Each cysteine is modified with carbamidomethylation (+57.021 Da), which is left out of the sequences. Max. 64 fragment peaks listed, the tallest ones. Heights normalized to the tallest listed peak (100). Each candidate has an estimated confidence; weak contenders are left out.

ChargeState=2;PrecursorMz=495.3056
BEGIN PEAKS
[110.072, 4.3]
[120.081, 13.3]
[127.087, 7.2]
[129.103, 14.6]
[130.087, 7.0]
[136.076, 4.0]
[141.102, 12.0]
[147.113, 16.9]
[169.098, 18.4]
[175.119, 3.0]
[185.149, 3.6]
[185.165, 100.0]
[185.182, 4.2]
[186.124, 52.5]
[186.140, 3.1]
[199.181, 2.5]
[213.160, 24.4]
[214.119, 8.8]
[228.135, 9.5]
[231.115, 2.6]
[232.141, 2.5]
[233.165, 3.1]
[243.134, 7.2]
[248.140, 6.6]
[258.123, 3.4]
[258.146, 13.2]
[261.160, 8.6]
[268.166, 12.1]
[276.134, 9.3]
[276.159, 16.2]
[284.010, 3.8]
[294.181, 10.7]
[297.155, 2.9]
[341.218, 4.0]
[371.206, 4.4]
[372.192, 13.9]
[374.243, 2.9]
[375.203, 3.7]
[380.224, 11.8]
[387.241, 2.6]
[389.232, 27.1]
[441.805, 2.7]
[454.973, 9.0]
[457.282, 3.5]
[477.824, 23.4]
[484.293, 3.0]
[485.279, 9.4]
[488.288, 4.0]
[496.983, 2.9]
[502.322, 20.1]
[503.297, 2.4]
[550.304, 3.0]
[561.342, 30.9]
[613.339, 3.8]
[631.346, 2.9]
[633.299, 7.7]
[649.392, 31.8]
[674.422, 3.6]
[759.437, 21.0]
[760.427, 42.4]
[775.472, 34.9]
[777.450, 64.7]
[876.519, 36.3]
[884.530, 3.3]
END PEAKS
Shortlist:
1. IVQFLLEK	high
Modifications: none; Molecular formula: C48H80N10O12; Calculated mass: 988.5957 Da; Bond coverage: 6 of 7; Protein match: NAD-capped RNA hydrolase NUDT12 (NUDT12, Q9BQG2); Residues: 61-68; Organism: Homo sapiens; Order not fixed by the main ion series: none
Fragment annotation: {"185.17": "a2", "777.45": "y6", "760.43": "y6-NH3", "876.52": "y7", "649.39": "y5", "213.16": "b2", "759.44": "y6-H2O", "502.32": "y4", "147.11": "y1", "276.16": "y2", "129.10": "y1-H2O", "120.08": "imm F", "258.15": "y2-H2O", "380.22": "y6-H2O(2+)", "228.14": "internal VQ", "276.13": "internal QF", "261.16": "internal FL", "243.13": "internal LE", "130.09": "y1-NH3", "248.14": "internal QF-CO", "488.29": "b4", "341.22": "b3", "375.20": "internal VQF", "233.17": "internal FL-CO", "374.24": "internal FLL"}

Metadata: The sample was obtained from Homo sapiens. The method of fragmentation was HCD.